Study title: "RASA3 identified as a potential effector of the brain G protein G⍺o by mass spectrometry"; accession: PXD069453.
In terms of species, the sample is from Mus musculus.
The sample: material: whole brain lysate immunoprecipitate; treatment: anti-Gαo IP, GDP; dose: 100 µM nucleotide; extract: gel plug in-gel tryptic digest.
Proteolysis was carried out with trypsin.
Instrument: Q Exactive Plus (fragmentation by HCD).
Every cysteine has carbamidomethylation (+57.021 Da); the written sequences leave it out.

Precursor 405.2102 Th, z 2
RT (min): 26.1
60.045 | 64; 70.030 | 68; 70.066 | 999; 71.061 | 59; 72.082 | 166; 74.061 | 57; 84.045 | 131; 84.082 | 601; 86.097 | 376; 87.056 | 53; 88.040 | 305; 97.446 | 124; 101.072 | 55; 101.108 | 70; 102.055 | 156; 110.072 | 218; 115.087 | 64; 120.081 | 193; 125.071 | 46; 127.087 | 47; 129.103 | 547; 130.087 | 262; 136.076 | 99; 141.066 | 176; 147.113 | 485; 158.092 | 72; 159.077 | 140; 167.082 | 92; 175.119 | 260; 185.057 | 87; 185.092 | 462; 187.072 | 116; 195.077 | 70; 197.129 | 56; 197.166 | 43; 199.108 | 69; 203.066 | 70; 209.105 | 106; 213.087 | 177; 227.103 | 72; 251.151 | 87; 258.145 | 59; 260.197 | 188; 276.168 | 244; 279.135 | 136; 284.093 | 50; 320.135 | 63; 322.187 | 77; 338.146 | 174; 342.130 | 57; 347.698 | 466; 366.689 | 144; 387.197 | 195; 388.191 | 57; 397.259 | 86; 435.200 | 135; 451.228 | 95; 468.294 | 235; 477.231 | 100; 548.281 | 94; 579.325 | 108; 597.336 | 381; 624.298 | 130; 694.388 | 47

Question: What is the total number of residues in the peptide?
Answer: The peptide is 7 residues long.

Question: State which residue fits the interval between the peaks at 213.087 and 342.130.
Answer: Difference 129.043, in line with glutamate (E) (residue mass 129.043).

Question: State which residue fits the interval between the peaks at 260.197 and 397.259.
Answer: They sit 137.062 apart, and that matches histidine (H) (residue mass 137.059).

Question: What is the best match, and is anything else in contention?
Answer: DPEAHIK
Probability: 0.99

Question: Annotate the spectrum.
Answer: 70.07 (imm P), 84.08 (imm K-NH3), 129.10 (y1-H2O), 147.11 (y1), 347.70 (y6^2+), 185.09 (a2), 597.34 (y5), 86.10 (imm L/I), 88.04 (a1), 130.09 (y1-NH3), 468.29 (y4), 110.07 (imm H), 260.20 (y2), 213.09 (b2), 338.15 (internal EAH), 102.06 (imm E), 435.20 (internal PEAH), 84.05 (imm E-H2O), 579.33 (y5-H2O), 209.11 (internal AH), 451.23 (internal EAHI), 548.28 (internal PEAHI), 251.15 (internal HI), 397.26 (y3), 322.19 (internal AHI), 227.10 (internal PE), 101.11 (imm K), 195.08 (b2-H2O), 199.11 (internal PE-CO), 320.14 (internal EAH-H2O), 342.13 (b3), 694.39 (y6)